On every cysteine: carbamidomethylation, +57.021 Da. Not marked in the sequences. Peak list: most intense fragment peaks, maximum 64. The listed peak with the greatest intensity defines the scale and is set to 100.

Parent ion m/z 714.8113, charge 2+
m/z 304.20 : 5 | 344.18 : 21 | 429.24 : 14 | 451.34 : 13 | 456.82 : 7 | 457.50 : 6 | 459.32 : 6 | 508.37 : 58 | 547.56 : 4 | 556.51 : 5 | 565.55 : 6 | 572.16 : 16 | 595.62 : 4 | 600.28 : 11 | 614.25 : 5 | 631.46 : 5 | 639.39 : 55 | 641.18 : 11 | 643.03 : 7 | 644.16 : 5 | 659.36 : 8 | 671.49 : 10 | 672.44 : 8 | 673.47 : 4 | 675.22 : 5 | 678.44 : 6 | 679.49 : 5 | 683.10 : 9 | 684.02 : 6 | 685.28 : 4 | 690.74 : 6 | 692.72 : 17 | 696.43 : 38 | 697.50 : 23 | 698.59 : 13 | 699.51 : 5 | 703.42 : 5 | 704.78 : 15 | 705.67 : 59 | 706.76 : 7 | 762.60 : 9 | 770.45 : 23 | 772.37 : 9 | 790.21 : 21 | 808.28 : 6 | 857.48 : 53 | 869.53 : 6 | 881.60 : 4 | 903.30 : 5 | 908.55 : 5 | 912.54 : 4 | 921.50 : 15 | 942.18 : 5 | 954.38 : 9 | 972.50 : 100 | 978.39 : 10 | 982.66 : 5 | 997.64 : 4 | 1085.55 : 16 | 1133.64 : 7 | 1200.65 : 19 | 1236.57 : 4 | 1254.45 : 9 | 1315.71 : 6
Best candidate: IDDIDSMMGFER (confidence 0.99)
Calculated monoisotopic mass: 1427.6061 Da
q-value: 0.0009
Residues the ladder does not order: E11-R12
Peak annotations:
- y2, 304.20
- b3, 344.18
- y7++ or a4, 429.24
- y3, 451.34
- y4, 508.37
- a6, 631.46
- y5, 639.39
- b6, 659.36
- p-H2O++, 705.67
- y6, 770.45
- b7-H2O, 772.37
- y7, 857.48
- b8, 921.50
- y8, 972.50
- b9, 978.39
- y9, 1085.55
- y10, 1200.65
- b11-H2O, 1236.57
- y11, 1315.71

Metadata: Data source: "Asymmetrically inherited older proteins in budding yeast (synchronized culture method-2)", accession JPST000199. Sampled organism(s): Saccharomyces cerevisiae. Recorded for this sample: run type: fraction series; material: daughter cells; time: one synchronized cell cycle from virgin G1 cells; fraction: 1. The proteins underwent trypsin digestion. The instrument in this experiment was LTQ Orbitrap. Expect fragment mass errors of up to 0.5 m/z.